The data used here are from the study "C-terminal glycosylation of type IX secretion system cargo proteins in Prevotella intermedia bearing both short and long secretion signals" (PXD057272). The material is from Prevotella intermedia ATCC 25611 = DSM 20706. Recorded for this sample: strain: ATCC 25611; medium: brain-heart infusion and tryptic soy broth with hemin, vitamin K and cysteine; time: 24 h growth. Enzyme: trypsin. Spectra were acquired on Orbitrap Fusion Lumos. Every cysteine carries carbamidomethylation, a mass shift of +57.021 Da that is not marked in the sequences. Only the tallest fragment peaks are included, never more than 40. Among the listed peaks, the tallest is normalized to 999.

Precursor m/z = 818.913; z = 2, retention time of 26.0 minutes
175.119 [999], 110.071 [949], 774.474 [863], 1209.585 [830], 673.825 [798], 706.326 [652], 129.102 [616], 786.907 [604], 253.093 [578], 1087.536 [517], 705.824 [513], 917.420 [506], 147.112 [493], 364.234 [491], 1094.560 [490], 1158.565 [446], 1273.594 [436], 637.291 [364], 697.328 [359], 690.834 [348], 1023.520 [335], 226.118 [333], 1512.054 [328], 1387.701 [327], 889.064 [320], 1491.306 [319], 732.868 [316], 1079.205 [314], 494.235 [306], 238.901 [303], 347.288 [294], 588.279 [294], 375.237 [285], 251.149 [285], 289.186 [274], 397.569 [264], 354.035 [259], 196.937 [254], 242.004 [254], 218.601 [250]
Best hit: ILHDAGIQ[+0.9840]THM[+15.9949]LDR (confidence 0.60)
Measured neutral mass: 1635.811 Da
Marked peaks:
175.119 → y1
917.420 → y7
1158.565 → y10
1273.594 → y11
637.291 → y11^2+
705.824 → y12^2+
364.234 → b3
1087.536 → b10
1023.520 → y9-64
1094.560 → y10-64
1209.585 → y11-64
673.825 → y12-64^2+
786.907 → precursor-64^2+
110.071 → Imm-H
706.326 → y12^2+ M+1